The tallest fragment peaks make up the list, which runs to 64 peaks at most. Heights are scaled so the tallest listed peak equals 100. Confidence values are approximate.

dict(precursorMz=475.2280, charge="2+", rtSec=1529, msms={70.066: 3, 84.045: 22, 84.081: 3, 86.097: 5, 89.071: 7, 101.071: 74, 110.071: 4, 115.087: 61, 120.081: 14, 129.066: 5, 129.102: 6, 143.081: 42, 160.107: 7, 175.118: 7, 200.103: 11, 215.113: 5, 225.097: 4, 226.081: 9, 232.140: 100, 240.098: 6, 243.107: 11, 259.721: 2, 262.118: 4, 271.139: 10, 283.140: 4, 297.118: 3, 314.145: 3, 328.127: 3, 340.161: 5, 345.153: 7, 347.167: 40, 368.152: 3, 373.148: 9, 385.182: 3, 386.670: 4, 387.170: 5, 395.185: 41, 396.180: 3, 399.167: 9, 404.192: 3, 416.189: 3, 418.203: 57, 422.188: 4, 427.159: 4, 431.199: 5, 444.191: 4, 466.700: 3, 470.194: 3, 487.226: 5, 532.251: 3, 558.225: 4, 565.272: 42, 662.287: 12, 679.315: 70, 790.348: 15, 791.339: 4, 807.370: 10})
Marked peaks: 175.118 y1 | 232.140 y2 | 347.167 y3 | 418.203 y4 | 565.272 y5 | 283.140 y5^2 | 679.315 y6 | 340.161 y6^2 | 807.370 y7 | 404.192 y7^2 | 143.081 b2 | 271.139 b3 | 385.182 b4 | 532.251 b5 | 215.113 y2-17 | 662.287 y6-17 | 790.348 y7-17 | 395.185 y7-18^2 | 431.199 y8-17^2 | 368.152 b4-17 | 115.087 a2 | 200.103 int. AQ | 243.107 int. QN | 262.118 int. NF | 314.145 int. AQN | 84.045 immonium Q-17 | 101.071 immonium Q | 120.081 immonium F
Sequences that fit:
  AAQNFADGR: 0.99
PTMs: none; Molecular formula: C39H60N14O14; Calculated monoisotopic mass: 948.4413 Da; Matched intensity: 83%; Bonds covered: 7 of 8; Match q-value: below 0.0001; Protein match: Spore cortex protein (BATR1942_11680, A0ABM5LZT9); Residues: 174-182; Order not fixed by the main ion series: none

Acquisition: Species: Bacillus atrophaeus ATCC 9372. Conditions of this sample: strain: ATCC 9372; material: spores; extract: SDS-PAGE single band, trypsin digest. Digested with trypsin. Mass spectrometer used: Q Exactive HF.